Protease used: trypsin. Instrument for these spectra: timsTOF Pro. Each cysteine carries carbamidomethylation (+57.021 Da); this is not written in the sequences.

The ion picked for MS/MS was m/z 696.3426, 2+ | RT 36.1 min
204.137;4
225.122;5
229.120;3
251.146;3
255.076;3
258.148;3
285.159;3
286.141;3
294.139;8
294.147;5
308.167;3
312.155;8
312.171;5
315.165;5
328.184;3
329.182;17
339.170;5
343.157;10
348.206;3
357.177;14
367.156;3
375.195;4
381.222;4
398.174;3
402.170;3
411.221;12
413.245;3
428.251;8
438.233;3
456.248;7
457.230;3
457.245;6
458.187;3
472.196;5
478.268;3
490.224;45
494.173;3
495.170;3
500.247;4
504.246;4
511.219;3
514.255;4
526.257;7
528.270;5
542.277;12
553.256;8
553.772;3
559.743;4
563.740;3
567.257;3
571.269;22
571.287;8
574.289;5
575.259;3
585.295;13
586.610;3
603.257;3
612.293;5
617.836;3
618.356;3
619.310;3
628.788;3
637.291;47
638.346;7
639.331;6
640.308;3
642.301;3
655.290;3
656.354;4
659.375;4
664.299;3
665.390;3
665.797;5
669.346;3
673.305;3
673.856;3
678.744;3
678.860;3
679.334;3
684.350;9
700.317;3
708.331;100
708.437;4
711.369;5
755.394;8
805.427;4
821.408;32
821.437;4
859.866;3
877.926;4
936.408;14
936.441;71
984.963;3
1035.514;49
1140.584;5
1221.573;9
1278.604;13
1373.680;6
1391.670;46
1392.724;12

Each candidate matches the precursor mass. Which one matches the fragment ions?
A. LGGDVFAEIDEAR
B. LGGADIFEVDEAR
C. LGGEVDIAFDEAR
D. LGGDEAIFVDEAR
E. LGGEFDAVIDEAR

Final answer: C, LGGEVDIAFDEAR. Ion types: b and y; matched: 5 for A, 4 for B, 14 for C, 6 for D and 7 for E.

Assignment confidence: 99%
Fragment matches:
708.33 y6
936.44 y8
1035.51 y9
637.29 y5
1391.67 precursor
490.22 y4
821.41 y7
571.27 b6
329.18 a4
357.18 b4
1278.60 y12
684.35 b7
1221.57 y11
553.26 b6-H2O
755.39 b8
428.25 a5
456.25 b5
339.17 b4-H2O
375.20 y3
286.14 internal-GEV
438.23 b5-H2O
457.23 internal-EVDI
328.18 internal-VDI
229.12 internal-EV